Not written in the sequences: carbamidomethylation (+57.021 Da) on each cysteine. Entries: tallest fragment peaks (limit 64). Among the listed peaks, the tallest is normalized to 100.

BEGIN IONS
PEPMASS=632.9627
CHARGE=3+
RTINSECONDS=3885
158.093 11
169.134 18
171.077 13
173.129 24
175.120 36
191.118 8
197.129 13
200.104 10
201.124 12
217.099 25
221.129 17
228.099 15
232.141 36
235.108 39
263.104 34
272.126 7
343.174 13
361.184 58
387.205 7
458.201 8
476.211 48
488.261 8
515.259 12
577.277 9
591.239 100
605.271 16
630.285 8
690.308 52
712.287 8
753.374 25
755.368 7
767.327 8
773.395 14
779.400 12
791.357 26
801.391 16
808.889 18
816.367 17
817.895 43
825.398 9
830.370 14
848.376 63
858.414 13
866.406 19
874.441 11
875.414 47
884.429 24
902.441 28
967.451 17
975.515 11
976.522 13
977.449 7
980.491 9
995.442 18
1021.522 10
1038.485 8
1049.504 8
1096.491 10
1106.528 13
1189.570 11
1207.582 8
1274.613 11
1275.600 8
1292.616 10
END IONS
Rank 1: FDEGRPVTFGTVDDEGR
Estimated probability: 99%
Could also be: none found
Modified residues: none
Intensity explained: 78%
Annotation:
158.093,y1-NH3
169.134,int. PV-CO
173.129,int. VT-CO
175.120,y1
197.129,int. PV
201.124,int. VT
232.141,y2
235.108,a2
263.104,b2
343.174,y3-H2O
361.184,y3
458.201,y4-H2O
476.211,y4
577.277,a5
591.239,y5
605.271,b5
690.308,y6
753.374,y14²⁺
773.395,a7
791.357,y7
801.391,b7
808.889,y15-H2O²⁺
817.895,y15²⁺
830.370,y8-H2O
848.376,y8
866.406,y16-H2O²⁺
874.441,a8
875.414,y16²⁺
884.429,b8-H2O
902.441,b8
995.442,y9
1049.504,b9
1096.491,y10
1106.528,b10
1189.570,b11-H2O
1207.582,b11
1274.613,y12-H2O
1275.600,y12-NH3
1292.616,y12

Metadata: Sample species: Bombyx mori. Conditions of this sample: material: whole animal; time: pupa, day 3 post-pupation; stage: pupa. The digesting enzyme was trypsin. Instrument: Orbitrap Exploris 480; fragmentation: HCD.